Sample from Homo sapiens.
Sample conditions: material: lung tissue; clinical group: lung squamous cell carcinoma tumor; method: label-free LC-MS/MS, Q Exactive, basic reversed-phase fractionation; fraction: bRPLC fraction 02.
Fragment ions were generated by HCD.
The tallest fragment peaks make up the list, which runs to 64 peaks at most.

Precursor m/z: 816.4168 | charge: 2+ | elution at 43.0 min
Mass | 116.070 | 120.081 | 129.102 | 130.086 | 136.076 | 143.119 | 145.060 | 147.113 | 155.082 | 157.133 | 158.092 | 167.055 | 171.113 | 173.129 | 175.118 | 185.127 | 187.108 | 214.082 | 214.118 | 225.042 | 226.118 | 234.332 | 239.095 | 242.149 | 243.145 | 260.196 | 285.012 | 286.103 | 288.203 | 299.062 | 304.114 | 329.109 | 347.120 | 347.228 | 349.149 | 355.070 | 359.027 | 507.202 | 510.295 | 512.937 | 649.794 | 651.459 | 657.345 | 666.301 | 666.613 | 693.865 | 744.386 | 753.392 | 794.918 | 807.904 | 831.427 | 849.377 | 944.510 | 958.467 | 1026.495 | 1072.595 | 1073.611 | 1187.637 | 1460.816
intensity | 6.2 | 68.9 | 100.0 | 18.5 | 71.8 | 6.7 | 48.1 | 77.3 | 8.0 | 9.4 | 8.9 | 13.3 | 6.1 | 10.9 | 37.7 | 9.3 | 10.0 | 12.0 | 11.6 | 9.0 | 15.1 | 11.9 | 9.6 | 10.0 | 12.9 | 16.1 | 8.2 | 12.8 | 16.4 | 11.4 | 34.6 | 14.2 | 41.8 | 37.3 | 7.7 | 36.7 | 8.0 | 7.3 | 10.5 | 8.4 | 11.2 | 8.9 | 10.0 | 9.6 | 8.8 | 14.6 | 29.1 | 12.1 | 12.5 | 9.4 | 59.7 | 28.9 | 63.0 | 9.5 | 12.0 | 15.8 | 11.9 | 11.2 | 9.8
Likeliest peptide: [Carbamyl]-TSDVNKLSSFYSLK
Assignment confidence: 99%
Observed mass: 1630.819 Da
Fragment matches: F immonium at 120.081; y1-18 at 129.102; y1-17 at 130.086; Y immonium at 136.076; b1 at 145.060; y1 at 147.113; b2-18 at 214.082; VN internal at 214.118; NK internal at 243.145; y2 at 260.196; b3-18 at 329.109; b3 at 347.120; y3 at 347.228; y4 at 510.295; y6 at 744.386; p-17^2+ at 807.904; y7 at 831.427; y8 at 944.510; y9 at 1072.595